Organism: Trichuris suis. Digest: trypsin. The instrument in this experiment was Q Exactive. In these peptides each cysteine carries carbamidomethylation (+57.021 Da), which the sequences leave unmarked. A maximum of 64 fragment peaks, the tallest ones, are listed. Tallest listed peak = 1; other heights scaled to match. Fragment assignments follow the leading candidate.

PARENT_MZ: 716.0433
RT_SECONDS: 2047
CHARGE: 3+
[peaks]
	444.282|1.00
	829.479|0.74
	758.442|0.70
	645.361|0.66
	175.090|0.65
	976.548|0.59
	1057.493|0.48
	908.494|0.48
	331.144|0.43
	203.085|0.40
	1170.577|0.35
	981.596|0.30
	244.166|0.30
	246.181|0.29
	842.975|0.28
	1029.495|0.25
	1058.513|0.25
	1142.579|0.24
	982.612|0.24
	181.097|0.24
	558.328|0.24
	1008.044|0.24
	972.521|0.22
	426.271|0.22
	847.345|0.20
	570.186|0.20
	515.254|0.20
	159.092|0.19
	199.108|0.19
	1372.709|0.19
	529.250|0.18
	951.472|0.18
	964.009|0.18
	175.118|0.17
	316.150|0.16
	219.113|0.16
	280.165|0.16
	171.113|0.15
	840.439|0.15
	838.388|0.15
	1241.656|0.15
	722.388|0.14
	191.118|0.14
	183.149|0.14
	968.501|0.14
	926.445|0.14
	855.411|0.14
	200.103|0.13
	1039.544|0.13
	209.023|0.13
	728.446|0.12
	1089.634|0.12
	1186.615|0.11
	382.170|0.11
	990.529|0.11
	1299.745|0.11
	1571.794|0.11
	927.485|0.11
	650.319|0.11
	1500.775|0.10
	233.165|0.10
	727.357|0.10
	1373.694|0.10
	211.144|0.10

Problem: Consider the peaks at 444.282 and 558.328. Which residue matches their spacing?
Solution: Observed 114.046, residue mass 114.043, matched to asparagine (N).

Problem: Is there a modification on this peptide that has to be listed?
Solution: No, none.

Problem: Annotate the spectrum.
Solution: y2 = 246.181; y4 = 444.282; y5 = 558.328; y6 = 645.361; y7 = 758.442; y8 = 829.479; y9 = 976.548; y10 = 1089.634; y15++ = 842.975; y16++ = 908.494; y17++ = 972.521; y18++ = 1008.044; b2 = 203.085; b3 = 331.144; b9 = 1057.493; b9++ = 529.250; b10 = 1170.577; y4-H2O = 426.271; y17-NH3++ = 964.009; b11-H2O++ = 650.319; a2 = 175.090; a9 = 1029.495; a10 = 1142.579; int. PT-CO = 171.113; int. PT-H2O = 181.097; int. PI-CO = 183.149; int. FA-CO = 191.118; int. PT = 199.108; int. AQ = 200.103; int. PI = 211.144; int. FA = 219.113

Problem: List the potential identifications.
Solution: {"MAQMNDRPIIFALSNPTVK": "99%"}

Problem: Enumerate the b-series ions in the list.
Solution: b2, b3, b9 and b10.

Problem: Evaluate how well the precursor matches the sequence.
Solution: By calculation the m/z is 716.0431, which means an error of +0.3 ppm.

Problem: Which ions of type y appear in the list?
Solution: y2, y4, y5, y6, y7, y8, y9, y10, y15, y16, y17 and y18.